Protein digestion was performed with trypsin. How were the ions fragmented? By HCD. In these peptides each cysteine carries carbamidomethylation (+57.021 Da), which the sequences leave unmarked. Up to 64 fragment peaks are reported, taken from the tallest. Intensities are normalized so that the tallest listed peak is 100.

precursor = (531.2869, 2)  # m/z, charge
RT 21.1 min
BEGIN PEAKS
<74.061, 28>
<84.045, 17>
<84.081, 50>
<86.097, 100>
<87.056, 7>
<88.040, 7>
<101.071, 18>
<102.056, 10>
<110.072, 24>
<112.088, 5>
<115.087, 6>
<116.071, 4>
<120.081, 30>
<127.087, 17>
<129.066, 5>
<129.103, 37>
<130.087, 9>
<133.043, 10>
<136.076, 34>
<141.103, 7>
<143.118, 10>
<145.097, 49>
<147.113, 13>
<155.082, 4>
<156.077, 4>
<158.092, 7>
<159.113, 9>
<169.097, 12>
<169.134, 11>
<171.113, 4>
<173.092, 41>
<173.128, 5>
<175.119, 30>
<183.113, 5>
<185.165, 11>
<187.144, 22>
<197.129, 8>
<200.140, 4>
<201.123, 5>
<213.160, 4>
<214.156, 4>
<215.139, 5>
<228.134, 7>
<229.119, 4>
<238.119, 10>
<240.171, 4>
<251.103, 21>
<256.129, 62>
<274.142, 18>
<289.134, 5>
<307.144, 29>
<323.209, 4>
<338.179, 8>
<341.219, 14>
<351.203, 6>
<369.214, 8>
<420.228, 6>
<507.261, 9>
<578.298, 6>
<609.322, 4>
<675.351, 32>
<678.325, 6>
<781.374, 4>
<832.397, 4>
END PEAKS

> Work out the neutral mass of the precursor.
1060.559 Da, where the mass equals 2 times (m/z − 1.00728).

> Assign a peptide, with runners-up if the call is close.
TATIPASLCK
Estimated confidence: high, 99%

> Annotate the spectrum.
{"147.113": "y1 +K", "307.144": "y2 +C", "420.228": "y3 +L", "507.261": "y4 +S", "578.298": "y5 +A", "675.351": "y6 +P", "338.179": "y6²⁺", "173.092": "b2 +TA", "274.142": "b3 +T", "129.103": "y1-H2O", "130.087": "y1-NH3", "289.134": "y2-H2O", "155.082": "b2-H2O", "256.129": "b3-H2O", "369.214": "b4-H2O", "74.061": "a1", "145.097": "a2", "141.103": "int PA-CO", "169.097": "int PA", "173.128": "int SL-CO", "183.113": "int SL-H2O", "187.144": "int TI-CO", "197.129": "int TI-H2O", "201.123": "int SL", "215.139": "int TI", "84.081": "imm. K-NH3", "86.097": "imm. L/I", "133.043": "imm. C(cam)"}

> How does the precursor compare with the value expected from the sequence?
Using the theoretical m/z of 531.2866, one obtains an error of +0.5 ppm.

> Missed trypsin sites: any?
None.

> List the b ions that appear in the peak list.
b2 and b3.

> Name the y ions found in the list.
y1, y2, y3, y4, y5 and y6.